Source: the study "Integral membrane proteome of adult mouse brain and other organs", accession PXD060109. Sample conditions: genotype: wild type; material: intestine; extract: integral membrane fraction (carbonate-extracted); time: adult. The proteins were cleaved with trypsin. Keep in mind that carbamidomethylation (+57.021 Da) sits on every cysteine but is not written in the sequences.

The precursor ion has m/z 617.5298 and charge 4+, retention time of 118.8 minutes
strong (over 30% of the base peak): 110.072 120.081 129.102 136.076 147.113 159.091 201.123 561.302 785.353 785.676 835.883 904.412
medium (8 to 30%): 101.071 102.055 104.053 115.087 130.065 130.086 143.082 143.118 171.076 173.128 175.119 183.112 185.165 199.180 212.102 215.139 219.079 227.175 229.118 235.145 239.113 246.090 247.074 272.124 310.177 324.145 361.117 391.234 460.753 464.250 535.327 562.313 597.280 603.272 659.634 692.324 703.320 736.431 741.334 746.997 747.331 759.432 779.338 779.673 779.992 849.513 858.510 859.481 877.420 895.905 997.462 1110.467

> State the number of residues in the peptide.
The peptide has 20 residues.

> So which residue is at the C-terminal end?
The residue is lysine (K).

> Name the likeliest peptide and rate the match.
IDMNWHTWGMFSRDEPPGYK (confidence 99%)

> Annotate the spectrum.
102.055 immonium E | 104.053 immonium M | 110.072 immonium H | 120.081 immonium F | 129.102 y(1)-H2O+ | 130.086 y(1)-NH3+ | 136.076 immonium Y | 147.113 y(1)+ | 159.091 immonium W | 201.123 a(2)+ | 219.079 internal DM-CO | 229.118 b(2)+ | 239.113 internal HT | 246.090 internal MN | 247.074 internal DM | 310.177 y(2)+ | 324.145 internal WH | 361.117 internal DMN | 464.250 y(4)+ | 561.302 y(5)+ | 603.272 y(15)+++ | 692.324 y(12)++ | 703.320 y(17)+++ | 746.997 y(18)+++ | 747.331 y(18)+++ iso1 | 785.353 y(13)++ | 835.883 y(14)++ | 895.905 y(15)-NH3++ | 904.412 y(15)++ | 997.462 y(16)++

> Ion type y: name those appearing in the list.
y1, y2, y4, y5, y12, y13, y14, y15, y16, y17 and y18.

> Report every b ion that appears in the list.
b2.